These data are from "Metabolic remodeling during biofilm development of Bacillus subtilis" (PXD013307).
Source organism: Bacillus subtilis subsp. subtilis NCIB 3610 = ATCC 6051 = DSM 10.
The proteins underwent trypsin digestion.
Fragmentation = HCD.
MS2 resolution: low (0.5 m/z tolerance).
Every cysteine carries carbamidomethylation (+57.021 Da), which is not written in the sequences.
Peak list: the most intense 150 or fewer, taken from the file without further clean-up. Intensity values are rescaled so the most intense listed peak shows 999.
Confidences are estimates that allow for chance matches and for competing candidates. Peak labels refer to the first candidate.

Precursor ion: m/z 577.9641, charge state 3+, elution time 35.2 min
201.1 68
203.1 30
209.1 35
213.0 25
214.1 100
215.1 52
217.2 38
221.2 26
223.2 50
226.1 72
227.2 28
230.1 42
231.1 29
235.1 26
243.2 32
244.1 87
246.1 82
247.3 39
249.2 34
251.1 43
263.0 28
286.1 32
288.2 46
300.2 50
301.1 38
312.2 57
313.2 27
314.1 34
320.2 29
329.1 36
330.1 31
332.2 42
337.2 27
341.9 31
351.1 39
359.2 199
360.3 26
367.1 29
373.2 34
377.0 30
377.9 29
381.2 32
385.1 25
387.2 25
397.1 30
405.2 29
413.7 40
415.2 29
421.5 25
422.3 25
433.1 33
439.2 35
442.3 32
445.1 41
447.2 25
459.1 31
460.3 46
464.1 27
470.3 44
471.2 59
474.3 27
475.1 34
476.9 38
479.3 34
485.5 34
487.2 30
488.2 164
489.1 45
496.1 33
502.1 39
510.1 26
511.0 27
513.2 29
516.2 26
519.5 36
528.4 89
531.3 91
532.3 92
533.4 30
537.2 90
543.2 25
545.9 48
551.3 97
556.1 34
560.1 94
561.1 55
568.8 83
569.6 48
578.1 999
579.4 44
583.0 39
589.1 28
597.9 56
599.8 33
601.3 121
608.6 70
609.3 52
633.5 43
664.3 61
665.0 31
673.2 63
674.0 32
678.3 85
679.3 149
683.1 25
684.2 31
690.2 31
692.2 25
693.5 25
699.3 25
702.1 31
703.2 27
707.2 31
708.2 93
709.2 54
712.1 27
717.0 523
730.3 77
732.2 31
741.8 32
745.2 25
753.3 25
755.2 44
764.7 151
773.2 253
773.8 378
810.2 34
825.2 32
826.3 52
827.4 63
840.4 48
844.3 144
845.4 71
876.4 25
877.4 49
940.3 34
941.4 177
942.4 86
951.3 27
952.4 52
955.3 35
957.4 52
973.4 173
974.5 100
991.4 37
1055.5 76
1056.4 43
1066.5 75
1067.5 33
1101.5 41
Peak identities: 288.2 y(2), 300.2 b(3), 359.2 y(3), 360.3 y(3)+i, 387.2 b(4), 471.2 y(4)-NH3, 488.2 y(4), 489.1 y(4)+i, 516.2 b(5), 551.3 y(9)²⁺, 601.3 y(5), 609.3 y(10)²⁺, 673.2 y(11)²⁺, 678.3 b(12)-H2O²⁺, 717.0 y(12)²⁺, 730.3 y(6), 773.8 y(13)²⁺, 827.4 y(7)-NH3, 844.3 y(7), 845.4 y(7)+i, 973.4 y(8), 974.5 y(8)+i, 1101.5 y(9)
Ranked matches:
1. SVLSEDKENELEALR | firm
PTMs: none
Molecular formula: C72H122N20O29
Monoisotopic mass: 1730.8687 Da
Precursor mass error: +1.0 ppm
Matched intensity: 28%
Bond coverage: 12 of 14
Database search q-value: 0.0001
Species: Bacillus subtilis
Residues whose order the peaks leave open: S1-V2, L14-R15